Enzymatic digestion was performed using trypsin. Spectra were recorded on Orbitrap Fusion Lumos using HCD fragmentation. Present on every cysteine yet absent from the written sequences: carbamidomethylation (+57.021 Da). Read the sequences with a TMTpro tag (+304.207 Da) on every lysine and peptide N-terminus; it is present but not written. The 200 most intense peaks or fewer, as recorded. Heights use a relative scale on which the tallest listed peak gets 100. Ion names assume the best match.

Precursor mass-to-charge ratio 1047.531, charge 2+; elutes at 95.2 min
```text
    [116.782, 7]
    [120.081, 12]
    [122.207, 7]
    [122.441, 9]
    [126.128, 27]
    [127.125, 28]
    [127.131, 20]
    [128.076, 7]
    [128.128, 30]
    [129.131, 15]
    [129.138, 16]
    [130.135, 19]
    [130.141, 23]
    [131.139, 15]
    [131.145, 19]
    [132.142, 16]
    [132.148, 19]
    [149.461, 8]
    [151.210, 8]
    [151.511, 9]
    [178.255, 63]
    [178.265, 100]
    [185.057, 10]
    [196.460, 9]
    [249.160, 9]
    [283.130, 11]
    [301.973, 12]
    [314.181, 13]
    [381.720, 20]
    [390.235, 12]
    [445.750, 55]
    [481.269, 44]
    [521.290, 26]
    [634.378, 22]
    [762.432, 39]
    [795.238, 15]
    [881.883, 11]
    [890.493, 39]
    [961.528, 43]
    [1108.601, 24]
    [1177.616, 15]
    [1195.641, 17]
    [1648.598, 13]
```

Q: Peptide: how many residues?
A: It has 16 residues.

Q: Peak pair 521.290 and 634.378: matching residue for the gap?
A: The gap amounts to 113.088; the matching residue is leucine or isoleucine (L/I) at residue mass 113.084.

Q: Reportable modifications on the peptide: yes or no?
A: No, none to report.

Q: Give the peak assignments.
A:
283.130 y2+
521.290 b2+
634.378 b3+
762.432 b4+
890.493 b5+
961.528 b6+
1108.601 b7+
1195.641 b8+
1177.616 b8-H2O+
120.081 immonium F
126.128 tag reporter
127.125 tag reporter
127.131 tag reporter
128.128 tag reporter
129.131 tag reporter
129.138 tag reporter
130.135 tag reporter
130.141 tag reporter
131.139 tag reporter
131.145 tag reporter
132.142 tag reporter
132.148 tag reporter

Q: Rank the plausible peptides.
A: SELQQAFSVTSLTDTY
Probability correct: 99%

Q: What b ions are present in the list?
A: b2, b3, b4, b5, b6, b7 and b8.

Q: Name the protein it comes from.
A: Beta-mannosidase (Manba, Q8K2I4), residues 864 to 879.

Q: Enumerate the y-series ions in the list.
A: y2.

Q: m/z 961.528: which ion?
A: m/z 961.528 is identified as b6+, representing the first 6 residues (SELQQA), charge 1+.